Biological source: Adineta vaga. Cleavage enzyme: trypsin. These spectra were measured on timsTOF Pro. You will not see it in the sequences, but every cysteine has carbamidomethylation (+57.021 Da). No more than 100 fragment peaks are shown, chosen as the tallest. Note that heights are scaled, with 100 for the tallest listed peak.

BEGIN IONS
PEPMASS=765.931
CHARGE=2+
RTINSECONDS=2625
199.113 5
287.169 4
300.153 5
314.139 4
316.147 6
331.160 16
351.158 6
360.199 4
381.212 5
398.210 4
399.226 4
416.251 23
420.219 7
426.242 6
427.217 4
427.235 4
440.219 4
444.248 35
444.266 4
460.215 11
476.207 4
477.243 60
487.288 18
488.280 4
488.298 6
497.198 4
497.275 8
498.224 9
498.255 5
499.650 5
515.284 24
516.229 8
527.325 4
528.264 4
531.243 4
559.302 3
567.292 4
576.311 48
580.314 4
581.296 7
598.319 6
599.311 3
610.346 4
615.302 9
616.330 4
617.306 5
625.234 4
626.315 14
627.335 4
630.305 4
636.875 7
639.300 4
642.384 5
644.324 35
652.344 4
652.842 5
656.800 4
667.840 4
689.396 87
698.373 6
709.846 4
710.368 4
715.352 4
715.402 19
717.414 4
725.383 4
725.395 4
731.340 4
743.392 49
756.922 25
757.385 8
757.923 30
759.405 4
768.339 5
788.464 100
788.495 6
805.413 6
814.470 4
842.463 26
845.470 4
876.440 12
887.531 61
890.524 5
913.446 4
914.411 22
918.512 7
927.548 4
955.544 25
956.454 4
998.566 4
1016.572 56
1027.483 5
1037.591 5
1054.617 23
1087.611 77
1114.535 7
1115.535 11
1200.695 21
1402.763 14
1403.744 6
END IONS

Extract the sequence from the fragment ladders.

Precursor m/z 765.931, charge 2+, neutral mass 1529.847 Da.

In the y series, reading runs from the C-terminus and begins at water plus a proton (19.018):
y(n) 420.219: +401.201 = a gap of unknown composition
y(n) 477.243: +57.024 = G
y(n) 576.311: +99.068 = V
y(n) 689.396: +113.085 = L/I
y(n) 788.464: +99.068 = V
y(n) 887.531: +99.067 = V
y(n) 1016.572: +129.041 = E
y(n) 1087.611: +71.039 = A
y(n) 1200.695: +113.084 = L/I
y(n) 1402.763: +202.068 = possibly A + M, or D + S
From the final y ion to the whole peptide (MH+): 128.09 = K

b ions, from the N-terminus, starting at a proton (1.007):
b(n) 331.160: +330.153 = a gap of unknown composition
b(n) 444.248: +113.088 = L/I
b(n) 515.284: +71.036 = A
b(n) 644.324: +129.040 = E
b(n) 743.392: +99.068 = V
b(n) 842.463: +99.071 = V
b(n) 955.544: +113.081 = L/I
b(n) 1054.617: +99.073 = V

Combined: K{202.068}LAEVVLVG{401.201}. These steps give only the mass of each gap. Leu and Ile weigh the same, so both are written L.

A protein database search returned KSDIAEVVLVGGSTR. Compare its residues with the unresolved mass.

202.068 Da is SD, whose residues add up to 202.059.
401.201 Da is GSTR, whose residues add up to 401.202.
Its calculated mass is 1529.841 Da, and the precursor gives 1529.847.

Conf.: 0.99
Interpreted peaks:
y4	420.22
y5	477.24
y6	576.31
y7	689.40
y8	788.46
y9	887.53
y9++	444.27
y10	1016.57
y11	1087.61
y12	1200.70
y14	1402.76
b3	331.16
b4	444.25
b5	515.28
b6	644.32
b7	743.39
b8	842.46
b9	955.54
b10	1054.62
y5-NH3	460.22
y10-H2O	998.57
b3-NH3	314.14
b4-NH3	427.22
b5-H2O	497.28
b5-NH3	498.26
b6-H2O	626.32
b7-H2O	725.38
b10-NH3	1037.59
a4	416.25
a5	487.29
a6	616.33
a7	715.40
a8	814.47
a9	927.55
prec-H2O++	756.92
internal-DIA	300.15
internal-AEVV	399.23